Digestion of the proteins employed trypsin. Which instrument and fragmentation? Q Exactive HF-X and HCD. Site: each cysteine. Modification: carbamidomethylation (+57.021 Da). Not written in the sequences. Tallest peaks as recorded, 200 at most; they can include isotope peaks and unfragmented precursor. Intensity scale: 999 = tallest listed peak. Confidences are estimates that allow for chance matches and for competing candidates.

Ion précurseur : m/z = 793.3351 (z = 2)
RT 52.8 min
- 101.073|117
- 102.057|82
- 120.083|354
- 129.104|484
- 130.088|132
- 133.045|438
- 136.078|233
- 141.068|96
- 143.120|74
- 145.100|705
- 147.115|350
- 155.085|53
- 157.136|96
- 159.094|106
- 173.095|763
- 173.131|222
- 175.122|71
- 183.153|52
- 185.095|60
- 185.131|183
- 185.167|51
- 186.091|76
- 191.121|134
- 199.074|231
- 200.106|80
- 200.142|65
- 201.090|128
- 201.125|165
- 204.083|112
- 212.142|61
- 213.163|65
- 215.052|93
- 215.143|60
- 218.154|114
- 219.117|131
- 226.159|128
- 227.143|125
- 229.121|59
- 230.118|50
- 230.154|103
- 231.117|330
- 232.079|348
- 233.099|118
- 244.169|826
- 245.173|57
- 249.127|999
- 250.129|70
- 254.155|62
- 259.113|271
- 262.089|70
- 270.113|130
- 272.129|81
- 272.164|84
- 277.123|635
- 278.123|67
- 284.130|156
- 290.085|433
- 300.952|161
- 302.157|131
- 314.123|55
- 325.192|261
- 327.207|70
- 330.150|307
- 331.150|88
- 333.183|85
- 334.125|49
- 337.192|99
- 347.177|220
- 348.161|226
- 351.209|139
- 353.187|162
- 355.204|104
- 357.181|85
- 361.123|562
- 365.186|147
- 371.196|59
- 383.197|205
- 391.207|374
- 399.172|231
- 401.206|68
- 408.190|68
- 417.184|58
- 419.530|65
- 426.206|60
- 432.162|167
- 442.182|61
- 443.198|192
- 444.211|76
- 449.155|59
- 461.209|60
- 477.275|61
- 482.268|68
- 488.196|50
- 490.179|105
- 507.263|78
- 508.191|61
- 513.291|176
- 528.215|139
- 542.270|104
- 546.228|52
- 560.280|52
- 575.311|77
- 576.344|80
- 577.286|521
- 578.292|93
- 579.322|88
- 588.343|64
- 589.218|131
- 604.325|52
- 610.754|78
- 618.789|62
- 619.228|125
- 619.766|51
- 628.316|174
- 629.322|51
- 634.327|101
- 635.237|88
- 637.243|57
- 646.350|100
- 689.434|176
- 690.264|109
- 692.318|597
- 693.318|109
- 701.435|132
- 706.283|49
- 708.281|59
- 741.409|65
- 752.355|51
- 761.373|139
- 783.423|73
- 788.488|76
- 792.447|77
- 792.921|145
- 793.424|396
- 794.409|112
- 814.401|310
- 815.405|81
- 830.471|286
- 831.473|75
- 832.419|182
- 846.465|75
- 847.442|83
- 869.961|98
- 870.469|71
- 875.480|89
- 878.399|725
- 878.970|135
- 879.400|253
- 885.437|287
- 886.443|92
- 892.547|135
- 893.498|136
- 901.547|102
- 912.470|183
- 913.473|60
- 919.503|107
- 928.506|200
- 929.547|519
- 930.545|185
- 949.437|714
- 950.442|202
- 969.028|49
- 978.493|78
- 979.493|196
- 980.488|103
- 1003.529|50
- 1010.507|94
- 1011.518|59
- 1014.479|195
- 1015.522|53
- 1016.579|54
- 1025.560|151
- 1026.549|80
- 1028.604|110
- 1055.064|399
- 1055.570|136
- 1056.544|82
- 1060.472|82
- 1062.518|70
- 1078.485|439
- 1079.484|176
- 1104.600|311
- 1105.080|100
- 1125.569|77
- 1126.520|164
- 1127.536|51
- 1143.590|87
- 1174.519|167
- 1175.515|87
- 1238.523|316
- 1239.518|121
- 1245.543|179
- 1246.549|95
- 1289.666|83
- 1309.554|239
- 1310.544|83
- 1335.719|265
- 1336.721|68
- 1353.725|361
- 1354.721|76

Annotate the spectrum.
102.06 is a1+, 120.08 is imm(F), 129.10 is y1-H2O+, 130.09 is y1-NH3+, 133.05 is imm(C(cam)), 147.12 is y1+, 159.09 is imm(W), 226.16 is y2-H2O+, 227.14 is y2-NH3+, 244.17 is y2+, 245.17 is y2+ isotope, 249.13 is a2+, 250.13 is a2+ isotope, 259.11 is b2-H2O+, 277.12 is b2+, 278.12 is b2+ isotope, 327.21 is y3-CH4SO+, 330.15 is b3-H2O+, 331.15 is b3-H2O+ isotope, 348.16 is b3+, 361.12 is ACE internal, 391.21 is y3+, 432.16 is ACEA internal, 449.16 is DWM(+15.99) internal, 490.18 is b4-H2O+, 508.19 is b4+, 513.29 is y4-CH4SO+, 577.29 is y4+, 578.29 is y4+ isotope, 610.75 is y9-H2O++, 619.23 is b5-H2O+, 619.77 is y9++, 628.32 is y5-CH4SO+, 629.32 is y5-CH4SO+ isotope, 635.24 is WDWM(+15.99) internal, 637.24 is b5+, 690.26 is b6-H2O+, 692.32 is y5+, 693.32 is y5+ isotope, 708.28 is b6+, 814.40 is y6-CH4SO+, 815.41 is y6-CH4SO+ isotope, 878.40 is y6+, 879.40 is y6+ isotope, 885.44 is y7-CH4SO+, 886.44 is y7-CH4SO+ isotope, 949.44 is y7+, 950.44 is y7+ isotope, 1014.48 is y8-CH4SO+, 1060.47 is y8-H2O+, 1078.49 is y8+, 1079.48 is y8+ isotope, 1174.52 is y9-CH4SO+, 1175.52 is y9-CH4SO+ isotope, 1238.52 is y9+, 1239.52 is y9+ isotope, 1309.55 is y10+

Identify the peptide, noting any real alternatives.
EFACEAWDWM(+15.99)PK (confident)
Probably co-isolated: EMAQM(+15.99)FADALEDAK/2 at m/z 793.36, with 218.15 is y2+, 333.18 is y3+, 575.31 is y5+, 646.35 is y6+, 832.42 is y8+, 979.49 is y9+, 1126.52 is y10+